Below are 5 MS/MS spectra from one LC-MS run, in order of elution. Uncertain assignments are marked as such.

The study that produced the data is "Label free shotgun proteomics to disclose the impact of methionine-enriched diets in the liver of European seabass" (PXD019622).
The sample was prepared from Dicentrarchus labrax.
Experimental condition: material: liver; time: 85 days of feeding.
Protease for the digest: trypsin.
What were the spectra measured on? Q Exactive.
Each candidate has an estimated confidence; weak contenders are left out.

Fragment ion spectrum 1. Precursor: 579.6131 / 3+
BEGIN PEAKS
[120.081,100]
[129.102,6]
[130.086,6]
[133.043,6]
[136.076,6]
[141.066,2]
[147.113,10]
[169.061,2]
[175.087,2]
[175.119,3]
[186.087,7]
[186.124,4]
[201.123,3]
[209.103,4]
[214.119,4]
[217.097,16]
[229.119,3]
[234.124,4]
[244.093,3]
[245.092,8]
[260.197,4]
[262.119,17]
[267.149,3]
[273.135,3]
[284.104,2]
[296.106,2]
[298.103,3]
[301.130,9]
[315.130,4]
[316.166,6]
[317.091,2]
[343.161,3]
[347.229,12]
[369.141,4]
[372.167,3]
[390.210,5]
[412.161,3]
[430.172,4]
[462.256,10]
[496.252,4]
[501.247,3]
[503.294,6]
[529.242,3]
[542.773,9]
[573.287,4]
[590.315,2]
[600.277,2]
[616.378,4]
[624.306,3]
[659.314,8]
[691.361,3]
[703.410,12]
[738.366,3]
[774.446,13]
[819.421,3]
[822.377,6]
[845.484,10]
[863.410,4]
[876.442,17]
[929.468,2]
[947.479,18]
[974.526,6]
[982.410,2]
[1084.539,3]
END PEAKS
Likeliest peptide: FNVEYHAGGATQN(deam)SIK
Conf.: very high
Alternative assignments: none
PTMs: deamidation on N13 | Theoretical neutral mass: 1735.8166 Da | Order taken from the database: F1-N2, V3-E4, G9-A10
Explained peaks: 147.113 (y1), 260.197 (y2), 347.229 (y3), 462.256 (y4), 590.315 (y5), 691.361 (y6), 819.421 (y8), 876.442 (y9), 947.479 (y10), 1084.539 (y11), 542.773 (y11 2+), 624.306 (y12 2+), 738.366 (y14 2+), 262.119 (b2), 129.102 (y1-H2O), 130.086 (y1-NH3), 573.287 (y5-NH3), 929.468 (y10-H2O), 245.092 (b2-NH3), 234.124 (a2), 186.087 (AGG internal), 186.124 (NV-CO internal), 201.123 (SI internal), 209.103 (HA internal), 214.119 (NV internal), 229.119 (VE internal), 244.093 (QN(deam) internal), 273.135 (YH-CO internal), 301.130 (YH internal), 343.161 (NVE internal), 372.167 (YHA internal), 412.161 (EYH-H2O internal), 430.172 (EYH internal), 529.242 (VEYH internal), 120.081 (Imm-F), 136.076 (Imm-Y)

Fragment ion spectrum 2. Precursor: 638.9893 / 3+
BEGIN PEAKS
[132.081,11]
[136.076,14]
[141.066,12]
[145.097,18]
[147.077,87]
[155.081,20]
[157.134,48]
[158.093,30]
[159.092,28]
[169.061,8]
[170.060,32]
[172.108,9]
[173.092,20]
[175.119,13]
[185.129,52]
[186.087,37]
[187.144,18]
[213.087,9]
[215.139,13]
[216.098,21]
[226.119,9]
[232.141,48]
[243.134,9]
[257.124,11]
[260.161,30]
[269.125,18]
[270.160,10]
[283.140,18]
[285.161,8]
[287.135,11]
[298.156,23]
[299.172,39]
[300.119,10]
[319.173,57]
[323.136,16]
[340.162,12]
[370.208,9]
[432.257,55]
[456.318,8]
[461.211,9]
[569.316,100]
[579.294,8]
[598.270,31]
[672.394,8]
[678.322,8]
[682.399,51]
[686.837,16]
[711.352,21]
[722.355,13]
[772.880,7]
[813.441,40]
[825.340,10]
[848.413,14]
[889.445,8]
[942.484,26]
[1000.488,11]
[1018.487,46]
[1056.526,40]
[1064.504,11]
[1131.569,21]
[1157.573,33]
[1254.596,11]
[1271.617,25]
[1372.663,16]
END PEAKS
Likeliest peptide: LANATATNTNEMIHLSGR via the M+1 peak
Conf.: very high
Alternative assignments: none
PTMs: none | Theoretical neutral mass: 1912.9425 Da | Order taken from the database: L1-A2
Explained peaks: 175.119 (y1), 232.141 (y2), 319.173 (y3), 432.257 (y4), 569.316 (y5), 285.161 (y5 2+), 682.399 (y6), 813.441 (y7), 942.484 (y8), 1056.526 (y9), 1157.573 (y10), 579.294 (y10 2+), 1271.617 (y11), 1372.663 (y12), 686.837 (y12 2+), 722.355 (y13 2+), 772.880 (y14 2+), 185.129 (b2), 299.172 (b3), 370.208 (b4), 158.093 (y1-NH3), 1254.596 (y11-NH3), 678.322 (y12-NH3 2+), 157.134 (a2), 145.097 (AT-CO internal), 155.081 (AT-H2O internal), 173.092 (AT internal), 186.087 (AN internal), 216.098 (TN internal), 257.124 (ANA internal), 269.125 (NAT-H2O internal), 287.135 (NAT internal)

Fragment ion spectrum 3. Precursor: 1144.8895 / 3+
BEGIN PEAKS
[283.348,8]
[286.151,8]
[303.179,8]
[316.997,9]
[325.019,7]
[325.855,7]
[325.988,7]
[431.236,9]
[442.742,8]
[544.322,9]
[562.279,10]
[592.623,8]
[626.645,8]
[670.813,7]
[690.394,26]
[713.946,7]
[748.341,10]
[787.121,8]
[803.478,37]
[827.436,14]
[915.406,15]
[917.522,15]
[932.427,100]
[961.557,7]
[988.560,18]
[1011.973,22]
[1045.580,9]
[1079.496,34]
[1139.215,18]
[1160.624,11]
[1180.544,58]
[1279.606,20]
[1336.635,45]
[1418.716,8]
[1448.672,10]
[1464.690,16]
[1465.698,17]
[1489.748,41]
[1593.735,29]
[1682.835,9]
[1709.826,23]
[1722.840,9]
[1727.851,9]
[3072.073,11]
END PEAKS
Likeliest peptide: RVYATVLNAGNNTDGYKEQGVTFPSGEMQQR via the M+2 peak
Conf.: very high
Alternative assignments: none
PTMs: none | Theoretical neutral mass: 3429.6372 Da | Order taken from the database: R1-V6, N11-D14, G15-Y16, P24-S25, G26-E27, Q30-R31
Explained peaks: 303.179 (y2), 431.236 (y3), 562.279 (y4), 748.341 (y6), 932.427 (y8), 1079.496 (y9), 1180.544 (y10), 1279.606 (y11), 1336.635 (y12), 1464.690 (y13), 1593.735 (y14), 690.394 (b6), 803.478 (b7), 917.522 (b8), 988.560 (b9), 1045.580 (b10), 1489.748 (b14), 1709.826 (b16), 286.151 (y2-NH3), 915.406 (y8-NH3), 1465.698 (y13 isotope)

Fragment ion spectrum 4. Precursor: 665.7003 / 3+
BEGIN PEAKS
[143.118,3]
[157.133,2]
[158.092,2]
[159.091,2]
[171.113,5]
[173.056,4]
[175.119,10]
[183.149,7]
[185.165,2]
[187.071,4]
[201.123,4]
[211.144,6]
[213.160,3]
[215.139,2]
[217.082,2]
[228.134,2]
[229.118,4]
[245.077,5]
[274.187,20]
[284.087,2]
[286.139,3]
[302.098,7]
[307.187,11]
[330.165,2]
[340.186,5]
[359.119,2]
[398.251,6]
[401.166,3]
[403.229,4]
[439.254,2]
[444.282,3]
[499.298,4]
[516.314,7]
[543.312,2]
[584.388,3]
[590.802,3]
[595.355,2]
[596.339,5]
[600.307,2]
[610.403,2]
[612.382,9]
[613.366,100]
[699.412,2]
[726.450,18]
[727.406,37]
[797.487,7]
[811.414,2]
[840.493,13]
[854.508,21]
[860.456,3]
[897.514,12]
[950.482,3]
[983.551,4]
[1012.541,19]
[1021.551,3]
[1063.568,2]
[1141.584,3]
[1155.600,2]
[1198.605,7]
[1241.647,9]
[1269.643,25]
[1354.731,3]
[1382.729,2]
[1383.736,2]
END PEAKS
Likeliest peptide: RLQTLDLGDEGAIPLEVR
Conf.: moderate
Alternative assignments: none
Explained peaks: 175.119 (y1), 274.187 (y2), 403.229 (y3), 516.314 (y4), 613.366 (y5), 307.187 (y5 2+), 726.450 (y6), 797.487 (y7), 854.508 (y8), 983.551 (y9), 1155.600 (y11), 398.251 (b3), 499.298 (b4), 612.382 (b5), 727.406 (b6), 840.493 (b7), 897.514 (b8), 1012.541 (b9), 1141.584 (b10), 1198.605 (b11), 1269.643 (b12), 1382.729 (b13), 158.092 (y1-NH3), 596.339 (y5-NH3), 595.355 (b5-NH3), 590.802 (b11-H2O 2+), 584.388 (a5), 699.412 (a6), 1241.647 (a12), 1354.731 (a13), 143.118 (LG-CO internal), 171.113 (LG internal), 173.056 (GD internal), 183.149 (IP-CO internal), 187.071 (EG internal), 201.123 (LD-CO internal), 211.144 (IP internal), 215.139 (TL internal), 217.082 (DE-CO internal), 229.118 (LD internal), 245.077 (DE internal), 284.087 (GDE-H2O internal), 286.139 (DLG internal), 302.098 (GDE internal), 330.165 (TLD internal), 340.186 (PLE internal), 359.119 (GDEG internal), 401.166 (DLGD internal), 439.254 (PLEV internal), 1383.736 (b13 isotope)

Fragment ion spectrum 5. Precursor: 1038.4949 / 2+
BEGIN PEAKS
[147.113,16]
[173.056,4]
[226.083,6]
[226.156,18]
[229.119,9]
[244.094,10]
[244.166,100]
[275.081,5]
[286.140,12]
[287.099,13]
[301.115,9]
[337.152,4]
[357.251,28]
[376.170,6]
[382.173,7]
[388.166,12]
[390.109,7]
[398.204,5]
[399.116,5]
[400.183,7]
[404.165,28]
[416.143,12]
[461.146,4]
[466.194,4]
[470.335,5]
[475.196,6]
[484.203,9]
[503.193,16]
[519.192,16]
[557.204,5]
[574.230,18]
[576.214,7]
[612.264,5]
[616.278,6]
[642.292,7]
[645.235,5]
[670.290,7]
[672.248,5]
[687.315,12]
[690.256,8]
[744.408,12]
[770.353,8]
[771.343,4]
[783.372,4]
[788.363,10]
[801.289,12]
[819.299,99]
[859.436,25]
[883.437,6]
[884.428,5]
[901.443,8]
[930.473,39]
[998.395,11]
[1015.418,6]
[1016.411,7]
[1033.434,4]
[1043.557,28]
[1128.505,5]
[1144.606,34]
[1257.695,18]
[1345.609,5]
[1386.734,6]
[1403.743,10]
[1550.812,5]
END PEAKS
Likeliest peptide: C(pyrocam)FLDGNELTLADC(cam)NLLPK
Conf.: moderate
Alternative assignments: none
Explained peaks: 147.113 (y1), 244.166 (y2), 357.251 (y3), 470.335 (y4), 744.408 (y6), 859.436 (y7), 930.473 (y8), 1043.557 (y9), 1144.606 (y10), 1257.695 (y11), 1386.734 (y12), 404.165 (b3), 519.192 (b4), 576.214 (b5), 690.256 (b6), 819.299 (b7), 1033.434 (b9), 226.156 (y2-H2O), 672.248 (b6-H2O), 801.289 (b7-H2O), 1015.418 (b9-H2O), 1016.411 (b9-NH3), 1128.505 (b10-H2O), 376.170 (a3), 173.056 (DG internal), 226.083 (NE-H2O internal), 229.119 (LD internal), 244.094 (NE internal), 275.081 (C(cam)N internal), 286.140 (LDG internal), 287.099 (DGN internal), 301.115 (GNE internal), 388.166 (C(cam)NL internal), 390.109 (DC(cam)N internal), 400.183 (LDGN internal), 416.143 (DGNE internal), 461.146 (ADC(cam)N internal), 503.193 (DC(cam)NL internal)